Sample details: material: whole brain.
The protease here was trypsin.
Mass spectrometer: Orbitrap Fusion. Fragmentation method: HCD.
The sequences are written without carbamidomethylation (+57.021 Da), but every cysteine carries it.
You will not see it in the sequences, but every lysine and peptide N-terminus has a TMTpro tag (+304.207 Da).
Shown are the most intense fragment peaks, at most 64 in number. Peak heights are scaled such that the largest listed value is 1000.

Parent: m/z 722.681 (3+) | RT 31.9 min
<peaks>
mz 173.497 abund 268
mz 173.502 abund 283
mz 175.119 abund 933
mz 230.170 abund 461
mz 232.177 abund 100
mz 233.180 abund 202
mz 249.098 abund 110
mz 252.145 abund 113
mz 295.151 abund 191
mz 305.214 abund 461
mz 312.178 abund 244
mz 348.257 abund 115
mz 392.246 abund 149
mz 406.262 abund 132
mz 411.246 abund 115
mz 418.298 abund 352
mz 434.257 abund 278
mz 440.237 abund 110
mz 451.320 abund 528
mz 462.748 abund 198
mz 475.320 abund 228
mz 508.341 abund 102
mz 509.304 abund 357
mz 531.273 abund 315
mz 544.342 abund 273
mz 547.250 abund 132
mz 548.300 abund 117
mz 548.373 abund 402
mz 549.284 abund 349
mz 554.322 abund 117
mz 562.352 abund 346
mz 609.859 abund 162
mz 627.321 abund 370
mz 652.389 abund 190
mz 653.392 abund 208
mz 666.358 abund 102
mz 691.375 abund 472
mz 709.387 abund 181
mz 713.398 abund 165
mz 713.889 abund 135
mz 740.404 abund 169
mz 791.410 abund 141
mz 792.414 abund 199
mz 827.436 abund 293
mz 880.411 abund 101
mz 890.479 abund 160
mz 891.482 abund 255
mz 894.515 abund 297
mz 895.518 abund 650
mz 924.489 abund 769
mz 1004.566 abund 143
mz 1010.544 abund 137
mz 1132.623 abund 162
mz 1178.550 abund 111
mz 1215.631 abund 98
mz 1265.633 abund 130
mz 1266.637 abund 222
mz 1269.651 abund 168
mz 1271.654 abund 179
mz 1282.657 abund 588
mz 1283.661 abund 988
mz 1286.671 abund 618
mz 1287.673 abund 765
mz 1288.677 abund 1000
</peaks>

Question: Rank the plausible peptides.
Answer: IGSM(ox)SDESDPSLSEVHR
Estimated probability: 0.99

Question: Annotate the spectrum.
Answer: y1 = 175.119, y2-17 = 295.151, intact tag = 305.214, y2 = 312.178, y3 = 411.246, b1 = 418.298, y8^2+ = 462.748, b2 = 475.320, b3-18 = 544.342, b3 = 562.352, y5 = 627.321, b4-18 = 691.375, b4 = 709.387, y6 = 740.404, y7 = 827.436, y8 = 924.489, b9-64 = 1178.550

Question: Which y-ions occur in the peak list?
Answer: y1, y2, y3, y5, y6, y7 and y8.

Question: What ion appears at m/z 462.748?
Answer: That peak, m/z 462.748, is y8^2+: the last 8 residues (PSLSEVHR), charge 2+.

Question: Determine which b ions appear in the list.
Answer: b1, b2, b3 and b4.

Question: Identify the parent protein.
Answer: Kinesin family member 21A (Predicted), isoform CRA_b (Kif21a_predicted, A6K7Q4), residues 1210 to 1226.